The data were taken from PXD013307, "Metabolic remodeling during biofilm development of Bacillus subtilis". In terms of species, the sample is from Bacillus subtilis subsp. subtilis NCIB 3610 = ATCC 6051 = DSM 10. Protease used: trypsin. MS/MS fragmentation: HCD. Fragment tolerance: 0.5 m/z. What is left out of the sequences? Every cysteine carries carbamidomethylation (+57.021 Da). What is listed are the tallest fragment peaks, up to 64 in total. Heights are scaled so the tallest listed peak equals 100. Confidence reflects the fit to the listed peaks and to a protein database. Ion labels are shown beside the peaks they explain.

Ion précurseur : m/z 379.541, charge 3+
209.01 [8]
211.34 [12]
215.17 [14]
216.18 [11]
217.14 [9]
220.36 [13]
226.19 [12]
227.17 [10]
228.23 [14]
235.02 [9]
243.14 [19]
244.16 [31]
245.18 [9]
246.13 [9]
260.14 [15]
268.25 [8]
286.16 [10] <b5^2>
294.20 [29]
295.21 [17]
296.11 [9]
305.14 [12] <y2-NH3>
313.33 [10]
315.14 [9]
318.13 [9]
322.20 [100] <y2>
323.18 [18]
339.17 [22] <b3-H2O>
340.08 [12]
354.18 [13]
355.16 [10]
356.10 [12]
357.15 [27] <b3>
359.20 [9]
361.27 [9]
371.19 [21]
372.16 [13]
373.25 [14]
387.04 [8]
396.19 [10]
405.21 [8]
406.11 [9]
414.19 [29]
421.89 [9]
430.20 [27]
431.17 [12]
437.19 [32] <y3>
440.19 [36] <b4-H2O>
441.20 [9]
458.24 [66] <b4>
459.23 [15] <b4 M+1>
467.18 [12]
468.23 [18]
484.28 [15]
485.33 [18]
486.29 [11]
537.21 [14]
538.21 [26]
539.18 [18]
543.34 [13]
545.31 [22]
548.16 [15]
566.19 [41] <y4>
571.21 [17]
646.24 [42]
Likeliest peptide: RVTTLEDFR, 99%
Mods: none; Formula: C49H81N15O16; Matched intensity: 32%; Bond coverage: 5 of 8; Order not shown by the fragments: R1-T3, F8-R9